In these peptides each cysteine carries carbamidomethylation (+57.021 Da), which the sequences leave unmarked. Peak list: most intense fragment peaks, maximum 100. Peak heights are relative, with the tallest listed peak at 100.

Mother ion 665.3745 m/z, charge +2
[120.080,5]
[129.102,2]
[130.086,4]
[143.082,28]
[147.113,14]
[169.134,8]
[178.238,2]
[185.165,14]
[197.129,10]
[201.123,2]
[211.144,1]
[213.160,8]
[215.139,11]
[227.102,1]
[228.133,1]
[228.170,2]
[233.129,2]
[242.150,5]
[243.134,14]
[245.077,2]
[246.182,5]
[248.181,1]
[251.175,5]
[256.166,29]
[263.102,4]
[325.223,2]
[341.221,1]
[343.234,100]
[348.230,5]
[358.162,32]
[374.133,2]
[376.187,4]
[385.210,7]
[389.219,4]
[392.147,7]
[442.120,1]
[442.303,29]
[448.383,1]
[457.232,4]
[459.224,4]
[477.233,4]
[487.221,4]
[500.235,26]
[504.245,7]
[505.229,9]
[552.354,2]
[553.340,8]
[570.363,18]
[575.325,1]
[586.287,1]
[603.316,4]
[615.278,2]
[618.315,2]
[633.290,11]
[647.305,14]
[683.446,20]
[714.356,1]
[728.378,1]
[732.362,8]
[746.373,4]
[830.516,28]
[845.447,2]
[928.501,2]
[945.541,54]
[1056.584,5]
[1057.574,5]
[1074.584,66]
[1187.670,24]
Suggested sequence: (carb)-VIEDFLQVPVK
Posterior probability: 90%
Also possible: nothing close
Mods: carbamylation on the N-terminus
Chemical formula: C62H100N14O18
Cleavages seen: 10 of 10
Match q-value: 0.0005
From protein: Adenylosuccinate synthetase (LOC113504856, A0A7E5WS57)
Precursor neutral mass: 1328.734 Da
Order not shown by the fragments: none
Explained peaks: y1 = 147.113 | y2 = 246.182 | y3 = 343.234 | y4 = 442.303 | y5 = 570.363 | y6 = 683.446 | y7 = 830.516 | y8 = 945.541 | y9 = 1074.584 | y10 = 1187.670 | b1 = 143.082 | b2 = 256.166 | b3 = 385.210 | b4 = 500.235 | b5 = 647.305 | y1-H2O = 129.102 | y1-NH3 = 130.086 | y3-H2O = 325.223 | y5-NH3 = 553.340 | y9-H2O = 1056.584 | a2 = 228.170 | int VP-CO = 169.134 | int VP = 197.129 | int IE-CO = 215.139 | int QV = 228.133 | int LQ = 242.150 | int IE = 243.134 | int ED = 245.077 | int DF = 263.102 | int LQV = 341.221 | int IED = 358.162 | int EDF-H2O = 374.133 | int DFL = 376.187 | int FLQ = 389.219 | int EDF = 392.147 | int DFLQ = 504.245 | int IEDF = 505.229 | imm(F) = 120.080

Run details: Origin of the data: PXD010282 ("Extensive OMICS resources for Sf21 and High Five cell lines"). Species listed for the study: Spodoptera frugiperda and Trichoplusia ni. Conditions of this sample: strain: High Five; material: cells; extract: tryptic peptides, high pH reversed-phase prefractionated; method: MaxQuant Andromeda peak list, HCD FTMS. Proteins were digested with trypsin. These are deconvoluted peaks, so an ion of higher charge, the precursor included, can appear at its 1+ m/z.